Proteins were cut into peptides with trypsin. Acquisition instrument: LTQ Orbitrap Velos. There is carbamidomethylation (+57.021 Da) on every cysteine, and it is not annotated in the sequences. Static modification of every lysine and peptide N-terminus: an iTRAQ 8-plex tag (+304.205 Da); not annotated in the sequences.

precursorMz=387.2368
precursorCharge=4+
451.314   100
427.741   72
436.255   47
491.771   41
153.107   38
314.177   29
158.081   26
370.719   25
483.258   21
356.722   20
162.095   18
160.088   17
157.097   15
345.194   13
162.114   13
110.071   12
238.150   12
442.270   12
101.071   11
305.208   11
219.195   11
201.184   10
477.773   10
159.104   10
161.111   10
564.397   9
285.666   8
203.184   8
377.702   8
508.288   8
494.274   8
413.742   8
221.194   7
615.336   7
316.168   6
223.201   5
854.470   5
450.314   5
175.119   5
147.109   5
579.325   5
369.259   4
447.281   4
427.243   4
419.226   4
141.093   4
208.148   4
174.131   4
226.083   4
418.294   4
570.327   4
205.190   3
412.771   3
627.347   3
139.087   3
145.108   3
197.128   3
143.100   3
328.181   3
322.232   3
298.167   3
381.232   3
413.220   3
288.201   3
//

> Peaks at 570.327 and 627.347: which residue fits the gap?
The match is glycine (G): gap 57.020, residue mass 57.021.

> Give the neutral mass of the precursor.
From (m/z − 1.00728) × 4 we get 1544.918 Da.

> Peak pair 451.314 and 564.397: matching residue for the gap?
It works out to 113.083, which fits leucine or isoleucine (L/I) (residue mass 113.084).

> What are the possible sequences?
1. HQGINQLK 0.99

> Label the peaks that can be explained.
101.07 -> imm. Q, 110.07 -> imm. H, 285.67 -> b2 2+, 305.21 -> tag ion, 314.18 -> b3 2+, 370.72 -> b4 2+, 419.23 -> b5-NH3 2+, 427.74 -> b5 2+, 442.27 -> b1, 451.31 -> y1, 483.26 -> b6-NH3 2+, 491.77 -> b6 2+, 564.40 -> y2, 570.33 -> b2, 627.35 -> b3, 854.47 -> b5

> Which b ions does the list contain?
b1, b2, b3, b4, b5 and b6.

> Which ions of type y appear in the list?
y1 and y2.

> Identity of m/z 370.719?
m/z 370.719 corresponds to b4 2+, i.e. the first 4 residues (HQGI), charge 2+.

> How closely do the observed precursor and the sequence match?
With a calculated m/z of 387.2385, the error comes to -4.4 ppm.